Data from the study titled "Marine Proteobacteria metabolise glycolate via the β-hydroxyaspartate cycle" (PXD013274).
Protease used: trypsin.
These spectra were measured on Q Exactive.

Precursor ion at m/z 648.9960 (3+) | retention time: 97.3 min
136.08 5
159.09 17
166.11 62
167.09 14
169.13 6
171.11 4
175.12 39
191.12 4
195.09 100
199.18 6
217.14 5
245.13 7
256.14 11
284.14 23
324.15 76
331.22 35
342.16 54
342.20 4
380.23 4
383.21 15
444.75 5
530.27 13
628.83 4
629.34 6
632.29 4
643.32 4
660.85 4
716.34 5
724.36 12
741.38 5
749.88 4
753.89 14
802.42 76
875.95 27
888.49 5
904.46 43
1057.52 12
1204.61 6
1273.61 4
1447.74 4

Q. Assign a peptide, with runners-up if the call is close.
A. HGFPWVFADELVTDRR
Match confidence: 99%
Alternatives: none found

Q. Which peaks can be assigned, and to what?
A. 159.09 Imm-W, 166.11 y2^2, 167.09 a2, 175.12 y1, 195.09 b2, 217.14 int. FP-CO, 245.13 int. FP, 256.14 int. PW-CO, 284.14 int. PW, 324.15 b3-H2O, 331.22 y2, 342.16 b3, 380.23 y6^2, 383.21 int. PWV, 444.75 y7^2, 530.27 y4-NH3, 629.34 y5-NH3, 643.32 prec-NH3^3, 660.85 y11^2, 724.36 b6, 741.38 b13-H2O^2, 753.89 y12^2, 802.42 y13^2, 875.95 y14^2, 888.49 y7, 904.46 y15^2, 1057.52 y9-NH3, 1204.61 y10-NH3

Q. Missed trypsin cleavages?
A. Uncut after R15; total 1.